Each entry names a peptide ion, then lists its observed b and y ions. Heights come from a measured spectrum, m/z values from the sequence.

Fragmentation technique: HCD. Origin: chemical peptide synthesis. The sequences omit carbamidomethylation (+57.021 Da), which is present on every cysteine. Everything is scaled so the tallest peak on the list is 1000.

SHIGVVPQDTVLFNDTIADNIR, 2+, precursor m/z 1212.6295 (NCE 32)
175.119; 60 "y1"
225.098; 830 "b2"
288.203; 20 "y2"
338.182; 530 "b3"
395.204; 450 "b4"
402.246; 270 "y3"
494.272; 1000 "b5"
517.273; 40 "y4"
588.310; 70 "y5"
593.341; 820 "b6"
690.393; 10 "b7"
701.394; 30 "y6"
802.442; 260 "y7"
818.452; 20 "b8"
916.463; 80 "y16²⁺"
917.469; 70 "y8"
933.479; 40 "b9"
965.997; 10 "y17²⁺"
1031.512; 90 "y9"
1034.526; 20 "b10"
1133.595; 30 "b11"
1169.114; 10 "y21²⁺"
1178.580; 100 "y10"
1246.679; 20 "b12"
1291.664; 110 "y11"
1390.733; 40 "y12"
1491.780; 130 "y13"
1606.807; 40 "y14"
1734.866; 20 "y15"
1831.918; 740 "y16"
1930.987; 90 "y17"

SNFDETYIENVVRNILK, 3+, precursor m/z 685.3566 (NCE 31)
147.113; 220 "y1"
202.082; 1000 "b2"
260.197; 220 "y2"
349.151; 80 "b3"
373.281; 20 "y3"
464.178; 30 "b4"
478.306; 50 "y8²⁺"
487.324; 30 "y4"
542.827; 110 "y9²⁺"
593.220; 20 "b5"
599.369; 200 "y10²⁺"
643.425; 90 "y5"
680.901; 330 "y11²⁺"
731.425; 420 "y12²⁺"
742.493; 130 "y6"
795.946; 420 "y13²⁺"
841.562; 50 "y7"
853.460; 530 "y14²⁺"
926.994; 530 "y15²⁺"
955.605; 150 "y8"
984.015; 20 "y16²⁺"
1084.647; 240 "y9"
1197.731; 120 "y10"
1360.795; 40 "y11"
1461.842; 10 "y12"

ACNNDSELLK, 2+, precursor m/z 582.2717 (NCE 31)
147.113; 240 "y1"
232.075; 460 "b2"
260.197; 180 "y2"
346.118; 20 "b3"
373.281; 120 "y3"
460.161; 10 "b4"
502.324; 60 "y4"
546.753; 250 "y9²⁺"
575.188; 10 "b5"
589.356; 210 "y5"
704.383; 180 "y6"
818.425; 300 "y7"
932.468; 1000 "y8"
1092.499; 20 "y9"